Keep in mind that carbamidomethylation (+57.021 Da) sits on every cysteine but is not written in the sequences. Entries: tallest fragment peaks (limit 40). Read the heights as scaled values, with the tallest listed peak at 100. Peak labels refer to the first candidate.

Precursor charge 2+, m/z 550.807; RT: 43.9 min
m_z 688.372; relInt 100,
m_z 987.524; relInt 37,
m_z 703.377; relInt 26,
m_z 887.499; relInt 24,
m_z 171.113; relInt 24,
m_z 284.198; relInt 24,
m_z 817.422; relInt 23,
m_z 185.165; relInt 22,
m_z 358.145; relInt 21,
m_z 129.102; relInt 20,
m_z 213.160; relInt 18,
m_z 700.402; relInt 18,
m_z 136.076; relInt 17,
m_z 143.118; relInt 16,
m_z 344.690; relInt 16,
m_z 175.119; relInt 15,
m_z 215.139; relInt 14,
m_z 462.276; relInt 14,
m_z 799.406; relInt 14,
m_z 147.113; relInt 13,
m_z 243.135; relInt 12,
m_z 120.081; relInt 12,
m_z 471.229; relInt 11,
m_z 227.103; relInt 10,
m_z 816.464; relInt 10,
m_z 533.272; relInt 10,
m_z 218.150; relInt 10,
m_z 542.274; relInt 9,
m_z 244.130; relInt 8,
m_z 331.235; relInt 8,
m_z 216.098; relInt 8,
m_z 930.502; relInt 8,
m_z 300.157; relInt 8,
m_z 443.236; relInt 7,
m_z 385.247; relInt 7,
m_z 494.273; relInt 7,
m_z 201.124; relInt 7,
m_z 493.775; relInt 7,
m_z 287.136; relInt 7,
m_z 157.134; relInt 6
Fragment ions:
129.102 y1-H2O
143.118 a2
147.113 y1
171.113 b2
201.124 y2-NH3
215.139 int. LE-CO
218.150 y2
227.103 int. EP
243.135 int. LE
284.198 b3
300.157 int. GLE
331.235 y3
344.690 y6²⁺
358.145 int. PEM
462.276 y4
471.229 int. PEMI
688.372 y6
799.406 y7-H2O
817.422 y7
930.502 y8
987.524 y9
ID: LGLEPEMIAK (high, 99%)
Mods: none | Chemical formula: C49H85N11O15S | Calculated mass: 1099.5947 Da | Explained intensity: 63% | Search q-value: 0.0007 | Order taken from the database: P5-E6

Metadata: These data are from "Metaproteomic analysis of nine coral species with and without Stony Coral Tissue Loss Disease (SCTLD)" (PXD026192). Sample details: organism: Colpophyllia natans; material: coral nubbin (tissue with skeleton). Proteolytic enzyme: trypsin. MS instrument: Orbitrap Fusion Lumos.